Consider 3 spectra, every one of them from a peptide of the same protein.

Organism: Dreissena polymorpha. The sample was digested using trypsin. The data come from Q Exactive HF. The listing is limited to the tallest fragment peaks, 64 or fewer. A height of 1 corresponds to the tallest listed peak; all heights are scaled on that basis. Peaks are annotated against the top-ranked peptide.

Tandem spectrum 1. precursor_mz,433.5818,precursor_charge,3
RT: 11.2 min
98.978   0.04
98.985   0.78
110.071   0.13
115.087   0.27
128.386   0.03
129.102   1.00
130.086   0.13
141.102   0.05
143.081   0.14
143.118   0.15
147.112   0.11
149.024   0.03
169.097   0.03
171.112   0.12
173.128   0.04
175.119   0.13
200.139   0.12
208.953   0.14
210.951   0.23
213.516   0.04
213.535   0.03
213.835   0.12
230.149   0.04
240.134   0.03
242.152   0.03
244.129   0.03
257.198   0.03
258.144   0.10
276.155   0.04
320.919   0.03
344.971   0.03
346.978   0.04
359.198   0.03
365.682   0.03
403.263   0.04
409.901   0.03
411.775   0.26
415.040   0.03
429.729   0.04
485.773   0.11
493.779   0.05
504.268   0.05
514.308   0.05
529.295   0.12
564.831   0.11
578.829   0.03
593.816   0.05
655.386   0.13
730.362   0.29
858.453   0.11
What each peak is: 115.087 -> a2; 129.102 -> y1-H2O; 130.086 -> y1-NH3; 143.081 -> b2; 147.112 -> y1; 242.152 -> b3; 258.144 -> y2-H2O; 276.155 -> y2; 365.682 -> y6++; 409.901 -> y11+++; 429.729 -> y7++; 493.779 -> y8++; 504.268 -> y4; 529.295 -> y9++; 578.829 -> y10++; 730.362 -> y6; 858.453 -> y7
Proposed sequence: AAVAKKPEVEEK (confidence 99%)

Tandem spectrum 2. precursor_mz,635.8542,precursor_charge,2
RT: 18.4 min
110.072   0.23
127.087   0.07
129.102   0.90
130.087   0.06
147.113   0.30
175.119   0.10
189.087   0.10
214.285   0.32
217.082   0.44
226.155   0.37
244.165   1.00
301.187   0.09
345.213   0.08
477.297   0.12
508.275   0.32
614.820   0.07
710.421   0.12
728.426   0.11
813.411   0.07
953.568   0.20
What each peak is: 129.102 -> y1-H2O; 130.087 -> y1-NH3; 147.113 -> y1; 189.087 -> a2; 217.082 -> b2; 226.155 -> y2-H2O; 244.165 -> y2; 345.213 -> y3; 477.297 -> y9++; 710.421 -> y7-H2O; 728.426 -> y7; 813.411 -> b8; 953.568 -> y9
Proposed sequence: SETPKQAAITPK (confidence 99%)

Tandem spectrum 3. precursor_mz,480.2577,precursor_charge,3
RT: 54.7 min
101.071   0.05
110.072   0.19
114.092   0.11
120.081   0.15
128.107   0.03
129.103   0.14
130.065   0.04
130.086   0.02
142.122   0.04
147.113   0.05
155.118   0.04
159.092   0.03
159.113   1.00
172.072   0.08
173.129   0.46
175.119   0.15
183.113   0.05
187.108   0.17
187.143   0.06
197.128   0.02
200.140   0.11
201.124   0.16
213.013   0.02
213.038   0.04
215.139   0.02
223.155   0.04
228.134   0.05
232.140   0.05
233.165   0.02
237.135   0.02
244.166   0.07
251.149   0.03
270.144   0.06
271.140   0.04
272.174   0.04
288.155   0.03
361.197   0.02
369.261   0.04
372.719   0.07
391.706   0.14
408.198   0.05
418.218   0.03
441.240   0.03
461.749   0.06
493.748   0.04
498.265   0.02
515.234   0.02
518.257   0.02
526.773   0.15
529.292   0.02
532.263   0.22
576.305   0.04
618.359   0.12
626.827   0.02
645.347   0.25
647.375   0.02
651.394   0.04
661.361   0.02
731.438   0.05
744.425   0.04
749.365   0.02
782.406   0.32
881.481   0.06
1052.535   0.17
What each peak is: 110.072 -> immonium H; 159.092 -> immonium W; 159.113 -> a2; 172.072 -> internal GN; 173.129 -> internal VT-CO; 175.119 -> y1; 183.113 -> internal VT-H2O; 187.108 -> b2; 200.140 -> internal IN-CO; 201.124 -> internal VT; 223.155 -> internal HI-CO; 228.134 -> internal IN; 232.140 -> y2; 237.135 -> internal VH; 251.149 -> internal HI; 270.144 -> b3-H2O; 271.140 -> internal VGN; 288.155 -> b3; 391.706 -> y6++; 408.198 -> internal GNVH; 418.218 -> y3; 441.240 -> y7++; 498.265 -> y8++; 515.234 -> y4-NH3; 518.257 -> y9-NH3++; 526.773 -> y9++; 532.263 -> y4; 576.305 -> y10++; 626.827 -> y11++; 645.347 -> y5; 782.406 -> y6; 881.481 -> y7; 1052.535 -> y9
Proposed sequence: SVTVGNVHINWGR (confidence 99%)

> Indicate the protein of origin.
Endonuclease/exonuclease/phosphatase domain-containing protein (DPMN_046475, A0A9D4D6V4).

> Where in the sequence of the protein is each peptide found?
AAVAKKPEVEEK (76-87), SETPKQAAITPK (194-205), SVTVGNVHINWGR (860-872).

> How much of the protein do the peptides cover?
Covered: 37 of 1039 residues = 4%.